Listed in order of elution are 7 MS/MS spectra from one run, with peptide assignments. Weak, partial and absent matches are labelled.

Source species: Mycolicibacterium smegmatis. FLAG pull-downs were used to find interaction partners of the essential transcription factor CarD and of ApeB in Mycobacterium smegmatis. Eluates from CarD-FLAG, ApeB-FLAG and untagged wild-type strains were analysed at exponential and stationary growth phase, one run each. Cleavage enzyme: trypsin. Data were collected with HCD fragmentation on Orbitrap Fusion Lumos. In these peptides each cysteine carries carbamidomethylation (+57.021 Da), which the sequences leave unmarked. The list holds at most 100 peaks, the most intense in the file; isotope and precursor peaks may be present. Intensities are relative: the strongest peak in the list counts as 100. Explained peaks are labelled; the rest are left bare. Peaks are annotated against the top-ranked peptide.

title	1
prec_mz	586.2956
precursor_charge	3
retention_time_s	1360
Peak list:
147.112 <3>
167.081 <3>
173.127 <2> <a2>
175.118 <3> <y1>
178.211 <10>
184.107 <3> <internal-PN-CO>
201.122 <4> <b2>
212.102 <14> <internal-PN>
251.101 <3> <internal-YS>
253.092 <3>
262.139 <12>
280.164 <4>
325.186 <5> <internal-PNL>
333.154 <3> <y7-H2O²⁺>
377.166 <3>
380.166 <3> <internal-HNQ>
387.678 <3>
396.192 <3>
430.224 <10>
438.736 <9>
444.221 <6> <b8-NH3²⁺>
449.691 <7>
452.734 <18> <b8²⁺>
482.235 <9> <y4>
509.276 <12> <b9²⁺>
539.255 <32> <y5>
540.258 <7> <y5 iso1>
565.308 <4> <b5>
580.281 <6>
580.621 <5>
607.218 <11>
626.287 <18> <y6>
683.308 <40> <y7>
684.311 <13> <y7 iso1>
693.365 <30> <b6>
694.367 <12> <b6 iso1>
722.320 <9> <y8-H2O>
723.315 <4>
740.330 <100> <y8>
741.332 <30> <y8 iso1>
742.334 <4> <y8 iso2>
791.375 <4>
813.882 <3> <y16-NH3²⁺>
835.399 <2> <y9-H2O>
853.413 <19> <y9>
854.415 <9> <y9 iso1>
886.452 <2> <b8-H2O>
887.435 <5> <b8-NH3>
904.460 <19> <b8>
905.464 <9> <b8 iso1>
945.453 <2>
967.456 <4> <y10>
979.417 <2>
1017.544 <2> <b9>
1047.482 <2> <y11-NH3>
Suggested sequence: LSIHNQPNLGGSGGYSR
Confidence: very strong, 99%

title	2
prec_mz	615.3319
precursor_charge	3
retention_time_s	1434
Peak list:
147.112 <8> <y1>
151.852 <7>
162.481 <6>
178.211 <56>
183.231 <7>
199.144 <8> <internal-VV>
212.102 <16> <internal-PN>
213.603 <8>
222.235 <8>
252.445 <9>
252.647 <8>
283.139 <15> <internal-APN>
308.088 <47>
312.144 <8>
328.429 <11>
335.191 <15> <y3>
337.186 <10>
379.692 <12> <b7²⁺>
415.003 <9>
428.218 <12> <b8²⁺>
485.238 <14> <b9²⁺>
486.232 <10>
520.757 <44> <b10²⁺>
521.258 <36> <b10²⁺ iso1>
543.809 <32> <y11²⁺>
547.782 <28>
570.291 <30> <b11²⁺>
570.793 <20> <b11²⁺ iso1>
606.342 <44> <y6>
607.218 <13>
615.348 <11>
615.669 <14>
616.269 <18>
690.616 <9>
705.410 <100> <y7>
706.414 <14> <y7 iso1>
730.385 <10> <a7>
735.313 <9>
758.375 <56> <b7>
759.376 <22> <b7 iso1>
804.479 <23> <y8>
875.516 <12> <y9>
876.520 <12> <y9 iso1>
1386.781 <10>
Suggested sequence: KRASDEAPNAVVASITSK
Confidence: strong, 90%

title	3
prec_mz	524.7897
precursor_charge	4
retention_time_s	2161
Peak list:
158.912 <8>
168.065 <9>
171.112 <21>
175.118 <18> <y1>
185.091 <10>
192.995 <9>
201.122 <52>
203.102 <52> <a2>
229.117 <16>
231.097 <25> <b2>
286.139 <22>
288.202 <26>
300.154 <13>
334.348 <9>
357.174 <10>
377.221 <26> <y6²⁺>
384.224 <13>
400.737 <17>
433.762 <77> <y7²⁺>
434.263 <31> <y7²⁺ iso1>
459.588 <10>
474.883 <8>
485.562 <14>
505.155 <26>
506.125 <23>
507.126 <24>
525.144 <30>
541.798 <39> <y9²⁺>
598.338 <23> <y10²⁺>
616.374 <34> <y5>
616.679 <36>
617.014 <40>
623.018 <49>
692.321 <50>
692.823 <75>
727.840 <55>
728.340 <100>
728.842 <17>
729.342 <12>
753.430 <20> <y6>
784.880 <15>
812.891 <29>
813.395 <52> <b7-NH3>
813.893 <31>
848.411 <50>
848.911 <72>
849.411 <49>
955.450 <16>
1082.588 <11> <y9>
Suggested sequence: TEETLKQALTDIHALKER
Confidence: strong, 90%

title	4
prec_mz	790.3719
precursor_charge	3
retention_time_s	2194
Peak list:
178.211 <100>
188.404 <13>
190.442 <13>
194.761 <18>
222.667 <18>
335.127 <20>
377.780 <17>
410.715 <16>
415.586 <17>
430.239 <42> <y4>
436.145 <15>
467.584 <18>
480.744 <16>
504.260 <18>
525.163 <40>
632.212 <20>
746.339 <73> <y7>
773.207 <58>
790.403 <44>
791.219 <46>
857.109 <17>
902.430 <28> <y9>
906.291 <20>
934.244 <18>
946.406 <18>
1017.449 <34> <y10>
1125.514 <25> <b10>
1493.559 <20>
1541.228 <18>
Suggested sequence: TDPEHPVSYVNLDGVNSDAPSR
Confidence: weak, 60%

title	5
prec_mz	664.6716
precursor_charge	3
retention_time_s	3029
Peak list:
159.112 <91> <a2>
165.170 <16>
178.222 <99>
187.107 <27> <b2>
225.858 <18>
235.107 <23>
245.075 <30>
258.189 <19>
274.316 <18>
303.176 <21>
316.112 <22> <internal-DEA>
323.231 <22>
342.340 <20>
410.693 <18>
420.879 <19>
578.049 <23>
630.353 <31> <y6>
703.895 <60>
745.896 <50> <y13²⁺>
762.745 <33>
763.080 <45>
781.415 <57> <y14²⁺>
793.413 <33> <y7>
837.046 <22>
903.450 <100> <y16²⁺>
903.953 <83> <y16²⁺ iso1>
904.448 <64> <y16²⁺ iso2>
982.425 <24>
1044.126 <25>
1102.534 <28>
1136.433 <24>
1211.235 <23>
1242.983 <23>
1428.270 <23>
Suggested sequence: SVDEALEQAQKYAEVVGR
Confidence: strong, 90%

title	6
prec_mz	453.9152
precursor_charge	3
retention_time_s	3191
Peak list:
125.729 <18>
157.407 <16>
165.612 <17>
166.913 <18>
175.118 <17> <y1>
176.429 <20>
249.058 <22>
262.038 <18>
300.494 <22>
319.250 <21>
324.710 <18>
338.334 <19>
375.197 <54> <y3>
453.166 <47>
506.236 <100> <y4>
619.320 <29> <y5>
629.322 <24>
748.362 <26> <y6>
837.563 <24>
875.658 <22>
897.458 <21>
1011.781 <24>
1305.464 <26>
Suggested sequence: VQSALLEIMAER
Confidence: strong, 90%

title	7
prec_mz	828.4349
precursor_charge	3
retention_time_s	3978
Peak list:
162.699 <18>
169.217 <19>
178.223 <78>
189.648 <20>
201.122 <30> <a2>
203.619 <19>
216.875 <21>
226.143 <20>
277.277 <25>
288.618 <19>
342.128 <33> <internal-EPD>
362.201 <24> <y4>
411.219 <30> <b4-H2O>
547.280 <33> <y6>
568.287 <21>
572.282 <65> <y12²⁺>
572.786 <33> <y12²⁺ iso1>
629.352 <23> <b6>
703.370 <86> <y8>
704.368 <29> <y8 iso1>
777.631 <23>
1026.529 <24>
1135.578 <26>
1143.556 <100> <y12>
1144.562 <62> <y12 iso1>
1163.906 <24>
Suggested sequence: EVTVLSLAEIGVEPDEVGVANAGSK
Confidence: weak, 60%